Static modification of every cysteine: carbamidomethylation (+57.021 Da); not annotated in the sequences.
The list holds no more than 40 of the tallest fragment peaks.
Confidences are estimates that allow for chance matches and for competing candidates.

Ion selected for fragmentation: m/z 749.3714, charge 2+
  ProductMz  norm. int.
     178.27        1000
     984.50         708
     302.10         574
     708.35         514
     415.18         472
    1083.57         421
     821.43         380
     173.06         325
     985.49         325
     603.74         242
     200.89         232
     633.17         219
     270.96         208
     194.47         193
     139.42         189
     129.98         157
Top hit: (+43.01)-EEIVYLPCIYR (good, 90%)
PTMs: carbamylation on the N-terminus
Chemical formula: C68H104N16O20S
Matched intensity: 55%
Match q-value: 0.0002
Observed mass: 1496.728 Da
Residues whose order the peaks leave open: P7-R11
Identified fragments: 708.35 is y5, 821.43 is y6 +L, 984.50 is y7 +Y, 1083.57 is y8 +V, 173.06 is b1 +(+43.01)-E, 302.10 is b2 +E, 415.18 is b3 +I

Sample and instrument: The sample under study is from Mus musculus. Experimental condition: material: liver; time: adult; extract: 80S ribosome (monosome) proteins. Digestion of the proteins employed trypsin. The instrument was Orbitrap Fusion Lumos, and the fragmentation method was HCD.